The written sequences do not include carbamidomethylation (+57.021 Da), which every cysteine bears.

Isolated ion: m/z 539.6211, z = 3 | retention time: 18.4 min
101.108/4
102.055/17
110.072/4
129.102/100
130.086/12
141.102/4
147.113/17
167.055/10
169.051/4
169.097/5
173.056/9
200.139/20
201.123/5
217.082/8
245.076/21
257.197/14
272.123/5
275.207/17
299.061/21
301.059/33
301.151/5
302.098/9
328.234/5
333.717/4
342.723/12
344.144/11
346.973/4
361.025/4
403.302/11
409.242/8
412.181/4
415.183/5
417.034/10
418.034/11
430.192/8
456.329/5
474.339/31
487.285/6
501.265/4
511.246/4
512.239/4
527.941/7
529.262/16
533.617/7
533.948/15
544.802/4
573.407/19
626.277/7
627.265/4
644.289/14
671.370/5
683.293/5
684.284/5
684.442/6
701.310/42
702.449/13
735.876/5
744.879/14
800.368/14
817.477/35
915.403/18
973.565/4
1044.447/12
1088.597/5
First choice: KGDEVDGVDEVAKKK (prob. 99%)
Chemical formula: C68H117N19O26
Precursor error: -0.2 ppm
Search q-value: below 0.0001
From protein: Poly [ADP-ribose] polymerase 1 (PARP1, P09874)
Taxon: Homo sapiens
Fragment assignments: [(101.108, "a1"), (102.055, "immonium E"), (129.102, "y1-H2O"), (130.086, "y1-NH3"), (147.113, "y1"), (169.097, "b2-NH3"), (173.056, "internal-GD"), (200.139, "internal-AK"), (217.082, "internal-DE-CO"), (245.076, "internal-DE"), (257.197, "y2-H2O"), (272.123, "internal-VDG"), (275.207, "y2"), (301.151, "b3"), (302.098, "internal-GDE"), (328.234, "internal-AKK"), (342.723, "y6-H2O++"), (344.144, "internal-DEV"), (403.302, "y3"), (409.242, "y7++"), (412.181, "b4-H2O"), (415.183, "internal-DEVA"), (430.192, "b4"), (456.329, "y4-H2O"), (474.339, "y4"), (487.285, "y9++"), (501.265, "a5"), (511.246, "b5-H2O"), (512.239, "b5-NH3"), (529.262, "b5"), (533.617, "p-H2O+++"), (533.948, "p-NH3+++"), (544.802, "y10++"), (573.407, "y5"), (626.277, "b6-H2O"), (627.265, "b6-NH3"), (644.289, "b6"), (683.293, "b7-H2O"), (684.284, "b7-NH3"), (684.442, "y6-H2O"), (701.310, "b7"), (702.449, "y6"), (735.876, "b14++"), (744.879, "y14++"), (817.477, "y7"), (915.403, "b9"), (973.565, "y9"), (1044.447, "b10"), (1088.597, "y10")]

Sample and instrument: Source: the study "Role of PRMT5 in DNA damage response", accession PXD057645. The biological material was derived from Homo sapiens. Protease used: trypsin. Setup: Orbitrap Exploris 240, HCD.